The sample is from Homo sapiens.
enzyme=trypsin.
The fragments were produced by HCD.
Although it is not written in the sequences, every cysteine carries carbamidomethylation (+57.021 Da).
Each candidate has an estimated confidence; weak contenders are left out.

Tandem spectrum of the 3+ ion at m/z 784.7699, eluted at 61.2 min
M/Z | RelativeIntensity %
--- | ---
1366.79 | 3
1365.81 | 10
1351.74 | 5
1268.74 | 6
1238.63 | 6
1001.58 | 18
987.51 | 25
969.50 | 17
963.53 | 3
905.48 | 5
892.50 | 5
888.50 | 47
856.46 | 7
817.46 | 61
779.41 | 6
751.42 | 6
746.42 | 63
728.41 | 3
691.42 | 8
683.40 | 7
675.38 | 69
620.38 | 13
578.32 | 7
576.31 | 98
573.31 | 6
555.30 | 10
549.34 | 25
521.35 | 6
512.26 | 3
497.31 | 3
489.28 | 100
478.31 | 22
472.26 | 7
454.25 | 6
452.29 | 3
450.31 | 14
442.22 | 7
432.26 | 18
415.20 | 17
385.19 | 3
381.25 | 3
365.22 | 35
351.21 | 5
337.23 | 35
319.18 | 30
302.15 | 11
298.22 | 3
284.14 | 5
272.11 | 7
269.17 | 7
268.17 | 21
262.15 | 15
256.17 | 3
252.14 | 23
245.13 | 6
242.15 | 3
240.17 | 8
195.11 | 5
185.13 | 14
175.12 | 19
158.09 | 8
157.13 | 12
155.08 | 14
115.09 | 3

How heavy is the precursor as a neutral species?
2351.288 Da, obtained as 3 × (m/z − 1.00728).

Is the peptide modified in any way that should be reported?
Yes, record oxidation on M10.

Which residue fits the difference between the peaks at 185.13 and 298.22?
The observed gap, 113.09, agrees with the residue mass of leucine or isoleucine (L/I), 113.08.

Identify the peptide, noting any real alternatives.
ALLGSMPGLM(+15.99)PPGLLAAAVSGLGSR
Est. probability: 0.95
Lower-ranked matches: nothing close

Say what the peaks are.
155.08  internal PG
157.13  a2
158.09  y1-NH3
175.12  y1
185.13  b2
195.11  internal PP
242.15  internal AAV
245.13  y2-NH3
252.14  internal PPG
256.17  internal LAA
262.15  y2
268.17  internal PGL
298.22  b3
302.15  y3-NH3
319.18  y3
337.23  b4-H2O
365.22  internal PPGL
381.25  internal PGLL
415.20  internal PGLM(+15.99)
432.26  y4
452.29  internal PGLLA
472.26  y5-NH3
478.31  internal PPGLL
489.28  y5
512.26  internal PGLM(+15.99)P
549.34  internal PPGLLA
555.30  b6-H2O
573.31  b6
576.31  y6
675.38  y7
683.40  y15++
728.41  y8-H2O
746.42  y8
817.46  y9
888.50  y10
969.50  b10-H2O
987.51  b10
1001.58  y11
1238.63  b13
1268.74  y14
1365.81  y15